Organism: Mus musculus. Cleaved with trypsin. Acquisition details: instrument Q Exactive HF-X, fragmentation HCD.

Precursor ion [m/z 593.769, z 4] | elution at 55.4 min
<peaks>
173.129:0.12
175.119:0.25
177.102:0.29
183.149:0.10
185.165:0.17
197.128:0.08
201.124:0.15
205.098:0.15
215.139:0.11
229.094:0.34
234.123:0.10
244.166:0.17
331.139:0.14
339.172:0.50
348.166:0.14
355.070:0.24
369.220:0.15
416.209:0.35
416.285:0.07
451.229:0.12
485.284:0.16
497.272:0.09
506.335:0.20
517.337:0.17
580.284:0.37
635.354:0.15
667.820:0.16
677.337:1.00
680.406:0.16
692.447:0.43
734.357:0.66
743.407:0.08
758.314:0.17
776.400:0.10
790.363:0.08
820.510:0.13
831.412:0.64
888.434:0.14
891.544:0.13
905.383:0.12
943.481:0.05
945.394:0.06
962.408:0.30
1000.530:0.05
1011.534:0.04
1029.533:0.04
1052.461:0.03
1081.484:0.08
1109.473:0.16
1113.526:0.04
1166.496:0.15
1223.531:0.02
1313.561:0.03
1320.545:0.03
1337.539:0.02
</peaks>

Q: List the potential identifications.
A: GGNFGFGDSRGGGGNFGPGPGSNFR
Match confidence: near certain, 99%

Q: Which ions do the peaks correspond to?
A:
y1 175.119
internal FG-CO 177.102
internal FG 205.098
b3 229.094
y6^2 339.172
y8^2 416.209
y5 580.284
y6 677.337
y7 734.357
y8 831.412
y9 888.434
b11 1052.461
a12 1081.484
b12 1109.473
b13 1166.496
b15-NH3 1320.545

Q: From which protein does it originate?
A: Heterogeneous nuclear ribonucleoproteins A2/B1 (Hnrnpa2b1, O88569), residues 204 to 228.